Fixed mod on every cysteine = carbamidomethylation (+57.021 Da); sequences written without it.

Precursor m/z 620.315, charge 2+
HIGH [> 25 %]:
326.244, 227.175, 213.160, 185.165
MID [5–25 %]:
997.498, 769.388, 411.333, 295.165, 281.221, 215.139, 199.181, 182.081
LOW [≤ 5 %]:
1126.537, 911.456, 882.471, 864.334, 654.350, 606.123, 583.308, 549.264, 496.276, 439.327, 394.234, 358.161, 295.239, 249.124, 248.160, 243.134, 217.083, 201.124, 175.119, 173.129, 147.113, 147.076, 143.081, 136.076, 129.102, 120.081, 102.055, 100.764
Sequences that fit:
1. LEDIWSTFTK | probable, 90%
Mods: none; Formula: C58H86N12O18; Theoretical neutral mass: 1238.6183 Da; Explained intensity: 12%; Bonds covered: 8 of 9; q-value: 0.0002; Protein: DNA-directed RNA polymerase subunit beta' (rpoC, P9WGY7); Organism: Mycobacterium tuberculosis; Observed mass: 1238.615 Da; Residues whose order the peaks leave open: T7-F8
Annotated peaks:
147.113  y1
248.160  y2
496.276  y4
583.308  y5
769.388  y6
882.471  y7
997.498  y8
1126.537  y9
243.134  b2
358.161  b3
129.102  y1-H2O
215.139  a2
102.055  immonium E
120.081  immonium F

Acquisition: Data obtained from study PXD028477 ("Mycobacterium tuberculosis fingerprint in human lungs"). Species listed for the study: Homo sapiens and Mycobacterium tuberculosis H37Rv. Conditions of this sample: material: exhaled breath condensate; extract: total protein, trypsin digest. Cleaved with trypsin. The instrument was Q Exactive HF-X.